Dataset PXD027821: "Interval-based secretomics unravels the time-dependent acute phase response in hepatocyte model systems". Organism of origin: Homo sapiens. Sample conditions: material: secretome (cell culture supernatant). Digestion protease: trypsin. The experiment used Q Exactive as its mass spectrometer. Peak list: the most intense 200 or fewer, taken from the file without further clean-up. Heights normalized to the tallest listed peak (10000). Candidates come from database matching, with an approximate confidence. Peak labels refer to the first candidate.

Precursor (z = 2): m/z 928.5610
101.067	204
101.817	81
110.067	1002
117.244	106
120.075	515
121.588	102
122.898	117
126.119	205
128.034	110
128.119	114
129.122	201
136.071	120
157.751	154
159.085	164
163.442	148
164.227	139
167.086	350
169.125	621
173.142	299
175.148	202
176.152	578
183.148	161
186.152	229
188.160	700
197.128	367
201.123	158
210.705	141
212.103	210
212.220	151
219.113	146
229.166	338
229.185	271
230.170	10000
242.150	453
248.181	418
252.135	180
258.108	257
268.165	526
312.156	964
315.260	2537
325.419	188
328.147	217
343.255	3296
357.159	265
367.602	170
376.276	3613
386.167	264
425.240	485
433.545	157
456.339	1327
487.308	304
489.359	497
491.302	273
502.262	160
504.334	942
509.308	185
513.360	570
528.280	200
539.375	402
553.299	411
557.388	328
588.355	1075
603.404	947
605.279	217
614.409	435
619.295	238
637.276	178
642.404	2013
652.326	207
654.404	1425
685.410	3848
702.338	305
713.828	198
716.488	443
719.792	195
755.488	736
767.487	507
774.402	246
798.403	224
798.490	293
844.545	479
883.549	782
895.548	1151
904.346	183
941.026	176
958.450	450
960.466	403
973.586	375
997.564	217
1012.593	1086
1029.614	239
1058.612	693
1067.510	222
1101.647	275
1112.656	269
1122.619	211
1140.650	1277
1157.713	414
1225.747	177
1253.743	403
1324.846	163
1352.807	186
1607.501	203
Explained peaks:
  376.276 y1 +K[TMT6plex]
  504.334 y2 +Q
  603.404 y3 +V
  716.488 y4 +I
  844.545 y5 +Q
  973.586 y6 +E
  1101.647 y7 +Q
  343.255 b1 +[TMT6plex]-L
  456.339 b2 +L
  513.360 b3 +G
  642.404 b4 +E
  755.488 b5 +L
  883.549 b6 +Q
  1012.593 b7 +E
  1140.650 b8 +Q
  1253.743 b9 +I
  1352.807 b10 +V
  487.308 y2-NH3
  315.260 a1
  614.409 a4
  1112.656 a8
  386.167 int. QEQ
  230.170 intact tag
  126.119 reporter
Proposed peptides:
#1 [TMT6plex]-LLGELQEQIVQK[TMT6plex] (0.90)
Chemical formula: C78[13C]8H148N18[15N]2O24
Monoisotopic mass: 1855.1184 Da
Precursor mass error: -5.9 ppm
Species: Homo sapiens
Neutral mass: 1855.107 Da